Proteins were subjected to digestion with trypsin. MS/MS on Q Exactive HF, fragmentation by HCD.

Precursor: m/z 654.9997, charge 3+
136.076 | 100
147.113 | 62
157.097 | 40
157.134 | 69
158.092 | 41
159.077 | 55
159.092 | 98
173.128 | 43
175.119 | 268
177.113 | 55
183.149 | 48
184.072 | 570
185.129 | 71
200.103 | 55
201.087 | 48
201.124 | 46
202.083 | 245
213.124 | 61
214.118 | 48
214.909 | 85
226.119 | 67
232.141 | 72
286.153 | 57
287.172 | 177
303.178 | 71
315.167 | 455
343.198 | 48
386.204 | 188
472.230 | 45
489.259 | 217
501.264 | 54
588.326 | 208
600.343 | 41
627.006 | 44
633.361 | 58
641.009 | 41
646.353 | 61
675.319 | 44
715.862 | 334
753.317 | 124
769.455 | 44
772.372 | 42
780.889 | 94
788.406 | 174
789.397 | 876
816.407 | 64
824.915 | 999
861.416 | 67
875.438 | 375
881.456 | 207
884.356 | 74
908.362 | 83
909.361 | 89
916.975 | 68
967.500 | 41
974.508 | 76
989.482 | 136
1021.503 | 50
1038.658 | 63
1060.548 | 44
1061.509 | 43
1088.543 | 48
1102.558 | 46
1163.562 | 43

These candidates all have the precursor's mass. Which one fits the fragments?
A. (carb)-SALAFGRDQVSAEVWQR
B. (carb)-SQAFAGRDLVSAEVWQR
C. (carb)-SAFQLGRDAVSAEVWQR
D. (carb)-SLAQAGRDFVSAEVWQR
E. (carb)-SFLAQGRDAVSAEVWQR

Answer: A ((carb)-SALAFGRDQVSAEVWQR). The number of matched b and y ions is 19 for A, 10 for B, 12 for C, 12 for D and 10 for E.

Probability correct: 90%
Interpreted peaks:
175.12 → y1 +R
303.18 → y2 +Q
489.26 → y3 +W
588.33 → y4 +V
788.41 → y6 +AE
875.44 → y7 +S
974.51 → y8 +V
1102.56 → y9 +Q
715.86 → y12++ +GRD
789.40 → y13++ +F
824.92 → y14++ +A
881.46 → y15++ +L
916.98 → y16++ +A
202.08 → b2 +(carb)-SA
315.17 → b3 +L
386.20 → b4 +A
861.42 → b8
989.48 → b9 +Q
1088.54 → b10 +V
158.09 → y1-NH3
286.15 → y2-NH3
472.23 → y3-NH3
780.89 → y13-NH3++
816.41 → y14-NH3++
184.07 → b2-H2O
287.17 → a3
1060.55 → a10
157.13 → internal AL-CO
159.08 → internal SA
185.13 → internal AL
201.09 → internal AE
159.09 → immonium W